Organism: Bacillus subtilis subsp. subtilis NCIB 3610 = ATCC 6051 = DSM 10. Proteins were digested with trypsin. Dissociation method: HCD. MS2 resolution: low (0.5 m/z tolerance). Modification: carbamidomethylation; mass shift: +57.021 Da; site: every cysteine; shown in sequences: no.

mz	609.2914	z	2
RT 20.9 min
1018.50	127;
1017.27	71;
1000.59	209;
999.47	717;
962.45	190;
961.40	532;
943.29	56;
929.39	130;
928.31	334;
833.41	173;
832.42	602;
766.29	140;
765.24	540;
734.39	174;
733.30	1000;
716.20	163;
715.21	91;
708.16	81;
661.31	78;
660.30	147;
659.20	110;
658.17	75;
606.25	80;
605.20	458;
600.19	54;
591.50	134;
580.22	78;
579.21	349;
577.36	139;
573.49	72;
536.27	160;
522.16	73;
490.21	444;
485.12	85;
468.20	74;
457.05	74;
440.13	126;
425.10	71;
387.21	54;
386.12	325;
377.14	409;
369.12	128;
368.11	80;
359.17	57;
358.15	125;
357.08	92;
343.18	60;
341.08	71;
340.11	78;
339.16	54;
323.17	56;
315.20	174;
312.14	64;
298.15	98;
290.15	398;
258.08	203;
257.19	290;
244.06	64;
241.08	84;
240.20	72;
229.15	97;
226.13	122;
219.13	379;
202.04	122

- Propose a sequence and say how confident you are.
  AGQEVQDISDR (firm, 99%)

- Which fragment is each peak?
  290.15 = y2 | 377.14 = y3 | 490.21 = y4 | 605.20 = y5 | 733.30 = y6 | 832.42 = y7 | 961.40 = y8 | 257.19 = b3 | 386.12 = b4 | 485.12 = b5 | 928.31 = b9 | 536.27 = y9-H2O 2+ | 240.20 = b3-NH3 | 368.11 = b4-H2O | 369.12 = b4-NH3 | 468.20 = b5-NH3 | 229.15 = a3 | 358.15 = a4 | 387.21 = b4 M+1 | 606.25 = y5 M+1 | 734.39 = y6 M+1 | 833.41 = y7 M+1 | 929.39 = b9 M+1 | 962.45 = y8 M+1

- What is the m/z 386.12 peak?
  The ion observed at m/z 386.12 is b4. It represents the first 4 residues (AGQE), charge 1+.

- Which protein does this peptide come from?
  Guanosine import ATP-binding protein NupO (nupO, O05253), residues 117 to 127.

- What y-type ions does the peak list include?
  y2, y3, y4, y5, y6, y7 and y8.

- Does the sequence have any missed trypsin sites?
  There are none.